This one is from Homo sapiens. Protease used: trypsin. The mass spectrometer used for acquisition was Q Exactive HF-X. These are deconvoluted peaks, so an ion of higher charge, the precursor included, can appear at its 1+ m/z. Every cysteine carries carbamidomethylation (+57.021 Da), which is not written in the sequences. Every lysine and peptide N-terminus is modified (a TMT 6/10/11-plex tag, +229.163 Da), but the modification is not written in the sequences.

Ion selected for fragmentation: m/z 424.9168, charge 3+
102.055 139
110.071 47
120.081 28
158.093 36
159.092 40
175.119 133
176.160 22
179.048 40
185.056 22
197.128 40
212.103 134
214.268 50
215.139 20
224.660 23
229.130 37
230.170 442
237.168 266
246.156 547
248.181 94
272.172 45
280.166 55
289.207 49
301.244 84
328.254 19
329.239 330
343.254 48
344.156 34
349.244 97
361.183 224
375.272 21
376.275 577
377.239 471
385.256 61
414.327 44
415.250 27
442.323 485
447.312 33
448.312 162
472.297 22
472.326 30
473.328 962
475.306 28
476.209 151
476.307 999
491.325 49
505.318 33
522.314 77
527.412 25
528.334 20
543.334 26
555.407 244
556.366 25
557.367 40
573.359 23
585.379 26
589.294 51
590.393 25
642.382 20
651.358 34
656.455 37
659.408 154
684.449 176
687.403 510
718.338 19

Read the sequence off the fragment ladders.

A precursor at m/z 424.9168 with charge 3+ means a neutral mass of 1271.729 Da.

In the y series, reading runs from the C-terminus and begins at water plus a proton (19.018):
y1 175.119: +156.101 = R
y2 246.156: +71.037 = A
y3 361.183: +115.027 = maybe D
y4 476.209: +115.026 = D
y5 589.294: +113.085 = L/I
y6 718.338: +129.044 = E
Step from the last y ion to MH+: 554.40 = a gap that this step does not resolve

b series, read from the N-terminus, starting from a proton (1.007):
b1 329.239: +328.232 = V with the terminal +229.16
b2 442.323: +113.084 = L/I
b3 555.407: +113.084 = L/I
b4 684.449: +129.042 = E

That gives VLLELD[gap 115.027]AR; these steps do not settle the rest. Any L could be I.

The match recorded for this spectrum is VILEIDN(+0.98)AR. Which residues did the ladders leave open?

N(+0.98) weighs 115.027, for the gap of 115.027.
Peptide mass: 1271.729 Da (calculated).

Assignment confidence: 99%
Interpreted peaks: 175.12 y(1); 246.16 y(2); 361.18 y(3); 476.21 y(4); 589.29 y(5); 718.34 y(6); 329.24 b(1); 442.32 b(2); 555.41 b(3); 684.45 b(4); 158.09 y(1)-NH3; 229.13 y(2)-NH3; 344.16 y(3)-NH3; 301.24 a(1); 414.33 a(2); 527.41 a(3); 656.46 a(4); 102.06 E immonium; 230.17 intact tag